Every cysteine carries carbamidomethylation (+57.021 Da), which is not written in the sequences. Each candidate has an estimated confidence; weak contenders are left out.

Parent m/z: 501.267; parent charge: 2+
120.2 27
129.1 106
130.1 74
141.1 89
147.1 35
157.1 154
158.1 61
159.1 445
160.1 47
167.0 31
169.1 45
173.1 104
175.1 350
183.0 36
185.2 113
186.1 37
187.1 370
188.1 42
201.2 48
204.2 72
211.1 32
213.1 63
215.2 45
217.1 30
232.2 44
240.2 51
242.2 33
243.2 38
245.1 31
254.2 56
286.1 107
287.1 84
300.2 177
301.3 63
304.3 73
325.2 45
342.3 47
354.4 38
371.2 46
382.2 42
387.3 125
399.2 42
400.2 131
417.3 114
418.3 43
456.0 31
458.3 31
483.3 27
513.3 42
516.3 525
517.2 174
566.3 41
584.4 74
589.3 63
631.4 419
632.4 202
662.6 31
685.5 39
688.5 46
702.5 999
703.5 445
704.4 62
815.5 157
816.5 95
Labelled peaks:
m/z 702.5: y6
m/z 516.3: y4
m/z 159.1: a2
m/z 703.5: y6 iso1
m/z 631.4: y5
m/z 187.1: b2
m/z 175.1: y1
m/z 632.4: y5 iso1
m/z 300.2: b3
m/z 517.2: y4 iso1
m/z 815.5: y7
m/z 157.1: y1-H2O
m/z 400.2: y3-NH3
m/z 417.3: y3
m/z 816.5: y7 iso1
m/z 304.3: y2
m/z 371.2: b4
m/z 169.1: b2-H2O
m/z 418.3: y3 iso1
m/z 458.3: a5
Sequences that fit:
* DAIADVLER (99%)
Cleavages seen: 7 of 8 | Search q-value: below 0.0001 | Precursor neutral mass: 1000.519 Da | Residues the ladder does not order: D1-A2

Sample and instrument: Sampled organism(s): Mycolicibacterium smegmatis. Sample details: material: whole cells; medium: Middlebrook 7H9; time: mid-exponential phase (OD600 0.8); genotype: wild type. The protein sample was treated with trypsin for digestion. Acquired on Orbitrap Fusion. Fragment m/z values are accurate only to about 0.5.